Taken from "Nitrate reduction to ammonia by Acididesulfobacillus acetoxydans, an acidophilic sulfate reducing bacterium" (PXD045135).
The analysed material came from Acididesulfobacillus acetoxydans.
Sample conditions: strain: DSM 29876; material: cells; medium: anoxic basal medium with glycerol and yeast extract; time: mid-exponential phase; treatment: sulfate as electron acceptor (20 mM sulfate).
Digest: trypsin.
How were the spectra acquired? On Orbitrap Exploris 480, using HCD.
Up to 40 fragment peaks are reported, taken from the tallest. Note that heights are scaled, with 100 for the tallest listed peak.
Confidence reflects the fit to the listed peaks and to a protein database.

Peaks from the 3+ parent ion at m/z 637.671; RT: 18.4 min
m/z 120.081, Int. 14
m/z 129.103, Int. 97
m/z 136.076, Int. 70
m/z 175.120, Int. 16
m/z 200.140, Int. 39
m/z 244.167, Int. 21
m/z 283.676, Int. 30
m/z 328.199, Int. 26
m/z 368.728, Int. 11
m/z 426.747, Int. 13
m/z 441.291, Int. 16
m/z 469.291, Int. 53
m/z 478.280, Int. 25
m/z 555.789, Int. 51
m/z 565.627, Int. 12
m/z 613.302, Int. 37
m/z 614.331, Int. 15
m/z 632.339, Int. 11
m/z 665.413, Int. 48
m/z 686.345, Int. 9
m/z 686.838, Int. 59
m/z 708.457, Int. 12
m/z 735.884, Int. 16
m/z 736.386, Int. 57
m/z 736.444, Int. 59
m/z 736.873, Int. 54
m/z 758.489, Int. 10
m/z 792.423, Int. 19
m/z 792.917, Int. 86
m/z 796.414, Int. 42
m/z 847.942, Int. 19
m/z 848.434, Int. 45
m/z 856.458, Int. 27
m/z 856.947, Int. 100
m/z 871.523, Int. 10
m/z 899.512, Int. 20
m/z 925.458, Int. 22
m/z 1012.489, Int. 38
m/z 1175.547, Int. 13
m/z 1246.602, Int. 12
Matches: {"RAQIPVAYSEGFNPHPK": "99%"}
Modifications: none
Formula: C87H131N25O24
Calculated mass: 1909.9799 Da
Explained intensity: 45%
Cleavages seen: 9 of 16
Organism: Acididesulfobacillus acetoxydans
Precursor neutral mass: 1909.991 Da
Residues whose order the peaks leave open: R1-I4, G11-N13, P14-H15, P16-K17
Explained peaks:
m/z 120.081, Int. 14 [imm. F]
m/z 129.103, Int. 97 [y(1)-H2O]
m/z 136.076, Int. 70 [imm. Y]
m/z 175.120, Int. 16 [?]
m/z 200.140, Int. 39 [?]
m/z 244.167, Int. 21 [y(2)]
m/z 283.676, Int. 30 [b(5)^2]
m/z 328.199, Int. 26 [?]
m/z 368.728, Int. 11 [b(7)^2]
m/z 426.747, Int. 13 [?]
m/z 441.291, Int. 16 [?]
m/z 469.291, Int. 53 [b(4)]
m/z 478.280, Int. 25 [y(4)]
m/z 555.789, Int. 51 [?]
m/z 565.627, Int. 12 [?]
m/z 613.302, Int. 37 [?]
m/z 614.331, Int. 15 [?]
m/z 632.339, Int. 11 [?]
m/z 665.413, Int. 48 [b(6)]
m/z 686.345, Int. 9 [?]
m/z 686.838, Int. 59 [?]
m/z 708.457, Int. 12 [a(7)]
m/z 735.884, Int. 16 [?]
m/z 736.386, Int. 57 [?]
m/z 736.444, Int. 59 [b(7)]
m/z 736.873, Int. 54 [?]
m/z 758.489, Int. 10 [?]
m/z 792.423, Int. 19 [?]
m/z 792.917, Int. 86 [?]
m/z 796.414, Int. 42 [y(7)]
m/z 847.942, Int. 19 [?]
m/z 848.434, Int. 45 [?]
m/z 856.458, Int. 27 [?]
m/z 856.947, Int. 100 [?]
m/z 871.523, Int. 10 [a(8)]
m/z 899.512, Int. 20 [b(8)]
m/z 925.458, Int. 22 [y(8)]
m/z 1012.489, Int. 38 [y(9)]
m/z 1175.547, Int. 13 [y(10)]
m/z 1246.602, Int. 12 [y(11)]